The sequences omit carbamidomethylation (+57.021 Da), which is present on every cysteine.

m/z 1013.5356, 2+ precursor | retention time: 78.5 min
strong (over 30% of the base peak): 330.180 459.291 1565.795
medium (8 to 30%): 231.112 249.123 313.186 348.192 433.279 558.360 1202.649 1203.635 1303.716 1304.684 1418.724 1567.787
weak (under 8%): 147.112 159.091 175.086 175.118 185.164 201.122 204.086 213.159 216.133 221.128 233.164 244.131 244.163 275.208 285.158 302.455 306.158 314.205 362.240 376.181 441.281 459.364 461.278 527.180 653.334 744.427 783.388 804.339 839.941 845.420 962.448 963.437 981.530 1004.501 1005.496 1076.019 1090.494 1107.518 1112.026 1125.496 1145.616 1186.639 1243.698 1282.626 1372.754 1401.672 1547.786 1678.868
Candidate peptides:
- FTVIFDTGSSNLWVPSKK (prob. 99%)
Modifications: none
Formula: C95H144N22O27
Error: -0.2 ppm
Cleavages seen: 12 of 17
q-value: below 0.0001
Order not shown by the fragments: F1-T2, D6-T7, S9-L12
Fragment ions: 147.112 -> y1, 159.091 -> imm(W), 185.164 -> internal VI-CO, 201.122 -> internal TV, 213.159 -> internal VI, 216.133 -> internal SK, 221.128 -> a2, 231.112 -> b2-H2O, 249.123 -> b2, 275.208 -> y2, 313.186 -> internal PSK, 314.205 -> internal TVI, 330.180 -> b3-H2O, 348.192 -> b3, 362.240 -> y3, 433.279 -> a4, 441.281 -> y4-H2O, 459.291 -> y4, 461.278 -> b4, 558.360 -> y5, 839.941 -> y15(2+), 1145.616 -> y10, 1202.649 -> y11, 1282.626 -> b12, 1418.724 -> y13, 1547.786 -> y14-H2O, 1565.795 -> y14, 1567.787 -> b14, 1678.868 -> y15

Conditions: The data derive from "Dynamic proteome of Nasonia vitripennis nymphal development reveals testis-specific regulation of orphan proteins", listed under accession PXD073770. The biological source of the sample is Nasonia vitripennis. Proteolytic enzyme: trypsin. The instrument used was Q Exactive HF.